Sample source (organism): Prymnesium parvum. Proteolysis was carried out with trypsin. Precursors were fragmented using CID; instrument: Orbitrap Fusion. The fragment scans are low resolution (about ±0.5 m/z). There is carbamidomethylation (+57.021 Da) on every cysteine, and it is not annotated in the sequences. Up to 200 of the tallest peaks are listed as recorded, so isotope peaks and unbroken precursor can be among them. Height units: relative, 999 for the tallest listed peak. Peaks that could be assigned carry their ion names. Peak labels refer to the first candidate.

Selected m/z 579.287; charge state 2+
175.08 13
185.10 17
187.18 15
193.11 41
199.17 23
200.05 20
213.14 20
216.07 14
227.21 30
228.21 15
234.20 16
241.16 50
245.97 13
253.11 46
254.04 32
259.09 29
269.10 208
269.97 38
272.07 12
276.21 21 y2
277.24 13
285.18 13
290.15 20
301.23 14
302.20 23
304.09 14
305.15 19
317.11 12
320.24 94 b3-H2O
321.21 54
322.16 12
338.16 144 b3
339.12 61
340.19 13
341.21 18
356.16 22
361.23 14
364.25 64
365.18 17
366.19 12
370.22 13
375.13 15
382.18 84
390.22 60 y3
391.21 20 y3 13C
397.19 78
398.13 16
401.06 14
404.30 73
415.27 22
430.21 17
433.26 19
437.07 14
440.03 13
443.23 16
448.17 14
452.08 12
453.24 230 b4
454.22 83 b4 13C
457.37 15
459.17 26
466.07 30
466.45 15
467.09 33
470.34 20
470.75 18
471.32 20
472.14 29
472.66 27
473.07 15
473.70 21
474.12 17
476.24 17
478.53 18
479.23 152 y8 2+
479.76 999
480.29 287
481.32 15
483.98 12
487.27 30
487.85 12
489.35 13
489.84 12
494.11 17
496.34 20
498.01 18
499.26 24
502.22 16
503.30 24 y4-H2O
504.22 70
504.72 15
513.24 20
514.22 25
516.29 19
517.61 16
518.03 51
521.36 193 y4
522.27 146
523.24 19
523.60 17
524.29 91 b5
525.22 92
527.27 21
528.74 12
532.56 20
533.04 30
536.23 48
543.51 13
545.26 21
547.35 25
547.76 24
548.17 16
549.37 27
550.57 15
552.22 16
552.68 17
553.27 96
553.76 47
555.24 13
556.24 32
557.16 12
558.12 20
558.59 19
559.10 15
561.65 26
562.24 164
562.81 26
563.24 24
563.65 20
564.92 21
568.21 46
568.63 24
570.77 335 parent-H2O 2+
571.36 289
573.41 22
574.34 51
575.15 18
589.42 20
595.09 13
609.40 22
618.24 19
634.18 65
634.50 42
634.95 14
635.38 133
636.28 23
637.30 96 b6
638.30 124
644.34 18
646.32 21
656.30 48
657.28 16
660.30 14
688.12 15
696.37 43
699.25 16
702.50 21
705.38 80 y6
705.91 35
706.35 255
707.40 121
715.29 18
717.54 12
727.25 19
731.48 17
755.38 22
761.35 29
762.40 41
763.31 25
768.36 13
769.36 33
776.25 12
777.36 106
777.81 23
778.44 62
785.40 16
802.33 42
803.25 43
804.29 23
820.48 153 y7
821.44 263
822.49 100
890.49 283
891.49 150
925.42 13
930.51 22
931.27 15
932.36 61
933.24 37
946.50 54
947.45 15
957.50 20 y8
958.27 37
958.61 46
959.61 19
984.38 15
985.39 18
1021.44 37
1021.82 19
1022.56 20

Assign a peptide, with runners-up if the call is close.
SLHDAIMNTR [0.99]

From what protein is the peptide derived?
T-complex protein 1 subunit eta (AB1Y20_012104, A0AB34IPZ6), residues 394 to 403.

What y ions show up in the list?
y2, y3, y4, y6, y7 and y8.